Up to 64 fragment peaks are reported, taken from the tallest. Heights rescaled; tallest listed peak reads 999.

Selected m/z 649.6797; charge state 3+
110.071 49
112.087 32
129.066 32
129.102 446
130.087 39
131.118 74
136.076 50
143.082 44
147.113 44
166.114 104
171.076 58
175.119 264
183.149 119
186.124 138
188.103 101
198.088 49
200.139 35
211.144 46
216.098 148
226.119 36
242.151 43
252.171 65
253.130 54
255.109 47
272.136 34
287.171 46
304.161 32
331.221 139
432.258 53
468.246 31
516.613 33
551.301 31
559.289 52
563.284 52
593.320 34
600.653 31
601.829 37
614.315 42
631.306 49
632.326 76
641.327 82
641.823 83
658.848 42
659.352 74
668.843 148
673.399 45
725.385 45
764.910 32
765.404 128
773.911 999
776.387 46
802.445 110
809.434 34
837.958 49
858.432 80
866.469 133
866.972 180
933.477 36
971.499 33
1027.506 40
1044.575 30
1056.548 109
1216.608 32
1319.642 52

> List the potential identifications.
1) NTGKPIYNAIVW(+15.99)QDRR | near certain

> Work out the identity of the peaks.
112.087 -> Imm-R-NH3, 136.076 -> Imm-Y, 166.114 -> y2++, 175.119 -> y1, 183.149 -> internal PI-CO, 186.124 -> internal GK, 188.103 -> a2, 198.088 -> b2-H2O, 211.144 -> internal PI, 216.098 -> b2, 255.109 -> b3-H2O, 272.136 -> internal DR, 287.171 -> internal TGK, 331.221 -> y2, 559.289 -> internal PIYNA, 668.843 -> y10++, 725.385 -> y11++, 764.910 -> y12-H2O++, 765.404 -> y12-NH3++, 773.911 -> y12++, 776.387 -> y5, 837.958 -> y13++, 866.469 -> y14++, 866.972 -> y14++ 13C, 971.499 -> y7-NH3, 1319.642 -> y10-NH3